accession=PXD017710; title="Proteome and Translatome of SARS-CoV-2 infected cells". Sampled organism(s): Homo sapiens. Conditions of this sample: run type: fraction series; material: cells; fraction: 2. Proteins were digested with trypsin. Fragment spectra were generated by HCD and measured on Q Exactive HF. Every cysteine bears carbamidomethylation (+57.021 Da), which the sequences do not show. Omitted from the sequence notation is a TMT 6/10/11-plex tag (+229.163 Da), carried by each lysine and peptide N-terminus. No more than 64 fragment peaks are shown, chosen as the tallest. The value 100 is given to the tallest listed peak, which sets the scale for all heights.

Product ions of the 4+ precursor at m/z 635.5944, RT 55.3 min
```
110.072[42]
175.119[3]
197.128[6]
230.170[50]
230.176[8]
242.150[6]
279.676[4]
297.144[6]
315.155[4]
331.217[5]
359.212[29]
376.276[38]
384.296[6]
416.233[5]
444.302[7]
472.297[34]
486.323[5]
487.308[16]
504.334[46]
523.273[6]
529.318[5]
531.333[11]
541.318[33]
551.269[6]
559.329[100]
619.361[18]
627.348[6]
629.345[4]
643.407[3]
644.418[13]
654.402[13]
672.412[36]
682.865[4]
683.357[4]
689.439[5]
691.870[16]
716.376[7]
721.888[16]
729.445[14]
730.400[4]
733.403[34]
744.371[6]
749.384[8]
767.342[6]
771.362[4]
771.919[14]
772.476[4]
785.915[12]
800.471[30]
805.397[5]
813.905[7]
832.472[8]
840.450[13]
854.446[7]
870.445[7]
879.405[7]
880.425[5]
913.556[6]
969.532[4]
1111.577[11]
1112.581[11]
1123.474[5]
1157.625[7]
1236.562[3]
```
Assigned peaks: 110.072 -> imm H, 230.170 -> tag ion, 242.150 -> int. IQ, 331.217 -> a1, 359.212 -> b1, 376.276 -> y1, 444.302 -> a2, 472.297 -> b2, 486.323 -> y2-H2O, 487.308 -> y2-NH3, 504.334 -> y2, 531.333 -> a3, 541.318 -> b3-H2O, 551.269 -> int. ERQH, 559.329 -> b3, 619.361 -> y3, 627.348 -> y8++, 644.418 -> a4, 654.402 -> b4-H2O, 672.412 -> b4, 682.865 -> y9-H2O++, 683.357 -> y9-NH3++, 691.870 -> y9++, 716.376 -> y4-NH3, 721.888 -> b10++, 733.403 -> y4, 749.384 -> y10++, 772.476 -> a5, 785.915 -> b11++, 800.471 -> b5, 805.397 -> y11-NH3++, 813.905 -> y11++, 832.472 -> y5, 854.446 -> b12++, 870.445 -> y12++, 913.556 -> b6, 969.532 -> y6, 1157.625 -> b8
Leading candidate: ELSIQIEDERQHVNDQK
Est. probability: 99%
Modified residues: only the fixed ones
Elemental formula: C102[13C]8H181N29[15N]2O37
Cleavages seen: 16 of 16
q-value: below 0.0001
Protein match: Cingulin (CGN, Q9P2M7)
Precursor neutral mass: 2538.348 Da
Stretches of unproven order: none